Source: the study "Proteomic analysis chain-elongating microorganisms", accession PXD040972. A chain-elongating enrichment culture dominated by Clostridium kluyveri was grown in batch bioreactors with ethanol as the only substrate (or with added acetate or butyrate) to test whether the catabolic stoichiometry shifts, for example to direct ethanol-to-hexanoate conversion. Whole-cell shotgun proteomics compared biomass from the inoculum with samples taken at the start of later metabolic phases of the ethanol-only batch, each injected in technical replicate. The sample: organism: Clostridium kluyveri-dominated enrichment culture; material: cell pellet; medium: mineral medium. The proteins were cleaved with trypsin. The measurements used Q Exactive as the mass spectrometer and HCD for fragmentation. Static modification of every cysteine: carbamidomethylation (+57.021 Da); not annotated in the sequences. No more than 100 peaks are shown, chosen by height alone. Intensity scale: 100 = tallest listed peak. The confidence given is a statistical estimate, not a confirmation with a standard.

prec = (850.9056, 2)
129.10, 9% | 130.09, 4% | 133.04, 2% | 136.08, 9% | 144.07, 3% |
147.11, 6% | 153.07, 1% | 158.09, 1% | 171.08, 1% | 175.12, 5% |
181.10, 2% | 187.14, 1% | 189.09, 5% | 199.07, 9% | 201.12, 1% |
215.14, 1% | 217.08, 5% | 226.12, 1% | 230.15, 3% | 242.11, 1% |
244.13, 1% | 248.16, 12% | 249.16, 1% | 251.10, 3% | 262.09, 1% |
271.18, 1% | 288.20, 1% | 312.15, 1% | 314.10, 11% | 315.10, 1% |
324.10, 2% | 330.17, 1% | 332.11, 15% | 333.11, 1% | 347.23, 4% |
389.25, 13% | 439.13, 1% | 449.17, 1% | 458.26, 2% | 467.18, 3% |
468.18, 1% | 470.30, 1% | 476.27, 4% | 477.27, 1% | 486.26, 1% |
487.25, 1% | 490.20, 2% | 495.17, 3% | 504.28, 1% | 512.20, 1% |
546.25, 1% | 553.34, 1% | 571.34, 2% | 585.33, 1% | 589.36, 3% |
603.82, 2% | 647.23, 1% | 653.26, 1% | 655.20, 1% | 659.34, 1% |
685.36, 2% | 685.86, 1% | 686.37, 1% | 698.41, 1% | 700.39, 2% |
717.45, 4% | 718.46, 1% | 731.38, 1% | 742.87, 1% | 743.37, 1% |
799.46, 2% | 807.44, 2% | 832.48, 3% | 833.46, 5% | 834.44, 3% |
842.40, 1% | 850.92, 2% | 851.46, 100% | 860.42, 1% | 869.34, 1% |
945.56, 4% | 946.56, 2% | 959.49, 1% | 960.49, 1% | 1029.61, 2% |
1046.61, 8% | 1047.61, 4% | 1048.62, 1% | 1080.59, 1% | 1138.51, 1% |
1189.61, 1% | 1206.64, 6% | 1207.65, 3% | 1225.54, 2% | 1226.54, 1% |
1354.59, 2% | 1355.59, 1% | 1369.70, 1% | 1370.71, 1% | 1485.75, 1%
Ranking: {"DTN[Deamidated]YCTLDKIEVTK": "99%"}
Modified residues: deamidation on N3
Elemental formula: C72H117N17O28S
Calculated monoisotopic mass: 1699.7975 Da
Intensity explained: 52%
Bonds covered: 12 of 13
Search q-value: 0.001
Observed mass: 1699.797 Da
Order not shown by the fragments: D1-T2
Assigned peaks:
y1 +K 147.11
y2 +T 248.16
y3 +V 347.23
y4 +E 476.27
y5 +I 589.36
y6 +K 717.45
y7 +D 832.48
y8 +L 945.56
y9 +T 1046.61
y10 +C 1206.64
y10^2 603.82
y11 +Y 1369.70
y11^2 685.36
y12^2 +N[Deamidated] 742.87
b2 +DT 217.08
b3 +N[Deamidated] 332.11
b4 +Y 495.17
b5 +C 655.20
b7 +TL 869.34
b10 +DKI 1225.54
b11 +E 1354.59
y1-H2O 129.10
y1-NH3 130.09
y2-H2O 230.15
y4-H2O 458.26
y5-H2O 571.34
y10-NH3 1189.61
b2-H2O 199.07
b3-H2O 314.10
a2 189.09
precursor-NH3^2 842.40
internal TL-CO 187.14
internal VT 201.12
internal TL 215.14
internal DK 244.13
internal CT 262.09
internal TLD-H2O 312.15
internal YC 324.10
internal TLD 330.17
internal N[Deamidated]YC 439.13
internal LDKI 470.30
internal DKIE 486.26
internal CTLD 490.20
immonium C(cam) 133.04
immonium Y 136.08
y2 M+1 249.16
b3-H2O M+1 315.10
b3 M+1 333.11
y4 M+1 477.27
y11^2 M+1 685.86
y11^2 M+2 686.37
y6 M+1 718.46
y12^2 M+1 743.37
y8 M+1 946.56
y9 M+1 1047.61
y9 M+2 1048.62
y10 M+1 1207.65
b10 M+1 1226.54
b11 M+1 1355.59
y11 M+1 1370.71